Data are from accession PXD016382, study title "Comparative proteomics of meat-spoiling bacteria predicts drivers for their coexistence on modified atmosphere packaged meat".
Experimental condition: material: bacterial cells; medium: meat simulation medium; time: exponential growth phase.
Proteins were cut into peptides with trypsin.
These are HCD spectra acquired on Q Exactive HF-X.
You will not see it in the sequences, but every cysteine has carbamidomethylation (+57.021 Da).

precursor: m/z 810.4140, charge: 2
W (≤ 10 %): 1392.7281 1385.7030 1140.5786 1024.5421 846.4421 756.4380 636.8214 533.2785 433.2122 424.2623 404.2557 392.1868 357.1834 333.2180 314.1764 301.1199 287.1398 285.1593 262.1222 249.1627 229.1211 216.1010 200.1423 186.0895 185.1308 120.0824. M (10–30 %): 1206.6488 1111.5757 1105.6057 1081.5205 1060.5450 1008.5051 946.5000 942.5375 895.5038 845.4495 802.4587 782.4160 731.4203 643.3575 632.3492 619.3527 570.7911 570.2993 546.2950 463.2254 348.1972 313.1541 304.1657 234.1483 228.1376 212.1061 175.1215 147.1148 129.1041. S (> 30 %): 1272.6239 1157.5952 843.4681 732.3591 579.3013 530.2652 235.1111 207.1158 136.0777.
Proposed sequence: AYIDPNTLGELEER 0.99
Modified residues: none | Monoisotopic mass: 1618.7839 Da | Error: +18.3 ppm | Share of listed intensity explained: 58% | Backbone bonds with an ion: 11 of 13 | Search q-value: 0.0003 | Protein match: Small ribosomal subunit protein uS5 (rpsE, A0A1D2L5F4) | Residues: 2-15 | Protein's organism: Brochothrix thermosphacta | Precursor neutral mass: 1618.813 Da | Order taken from the database: A1-Y2, G9-E10
Marked peaks: 175.1215 is y1, 304.1657 is y2, 433.2122 is y3, 546.2950 is y4, 732.3591 is y6, 845.4495 is y7, 946.5000 is y8, 1060.5450 is y9, 1157.5952 is y10, 579.3013 is y10^2, 1272.6239 is y11, 636.8214 is y11^2, 1385.7030 is y12, 235.1111 is b2, 348.1972 is b3, 463.2254 is b4, 287.1398 is y2-NH3, 1140.5786 is y10-NH3, 570.2993 is y10-H2O^2, 570.7911 is y10-NH3^2, 207.1158 is a2, 212.1061 is PN internal, 216.1010 is NT internal, 229.1211 is ID internal, 313.1541 is PNT internal, 392.1868 is YID internal, 136.0777 is imm(Y)
Further peaks fit a co-eluting peptide: KFDAAVVANADNTSELYSQAVSK, 3+, precursor 810.08. Ions: 147.1148 is y1, 234.1483 is y2, 333.2180 is y3, 404.2557 is y4, 533.2785 is b5, 619.3527 is y6, 632.3492 is b6, 731.4203 is b7, 782.4160 is y7, 802.4587 is b8, 895.5038 is y8, 1024.5421 is y9, 1111.5757 is y10